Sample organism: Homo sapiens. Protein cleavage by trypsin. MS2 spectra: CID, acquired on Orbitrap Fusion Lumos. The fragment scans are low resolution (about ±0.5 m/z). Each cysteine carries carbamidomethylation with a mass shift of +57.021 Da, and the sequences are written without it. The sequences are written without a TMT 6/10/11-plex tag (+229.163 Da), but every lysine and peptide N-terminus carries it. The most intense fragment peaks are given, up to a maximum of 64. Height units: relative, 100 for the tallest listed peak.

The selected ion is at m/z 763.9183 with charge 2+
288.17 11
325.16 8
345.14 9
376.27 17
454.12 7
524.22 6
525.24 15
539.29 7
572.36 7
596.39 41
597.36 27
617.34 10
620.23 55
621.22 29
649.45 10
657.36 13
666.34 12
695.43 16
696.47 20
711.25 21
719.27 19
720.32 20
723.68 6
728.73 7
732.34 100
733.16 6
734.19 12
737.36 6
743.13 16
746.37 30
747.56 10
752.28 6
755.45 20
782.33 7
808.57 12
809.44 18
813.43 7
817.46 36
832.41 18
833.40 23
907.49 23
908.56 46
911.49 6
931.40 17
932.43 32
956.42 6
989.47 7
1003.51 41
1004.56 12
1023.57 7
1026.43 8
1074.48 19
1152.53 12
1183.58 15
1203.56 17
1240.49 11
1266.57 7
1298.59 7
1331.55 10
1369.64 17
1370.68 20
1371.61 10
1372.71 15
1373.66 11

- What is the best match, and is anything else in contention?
  DCDVLVGYK (prob. 99%)

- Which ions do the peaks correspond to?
  345.14 → b1
376.27 → y1
539.29 → y2
596.39 → y3
620.23 → b3
621.22 → b3+i
695.43 → y4
719.27 → b4
808.57 → y5
832.41 → b5
907.49 → y6
931.40 → b6

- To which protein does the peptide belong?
  Serine incorporator 3 (SERINC3, Q13530), residues 88 to 96.

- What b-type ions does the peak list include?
  b1, b3, b4, b5 and b6.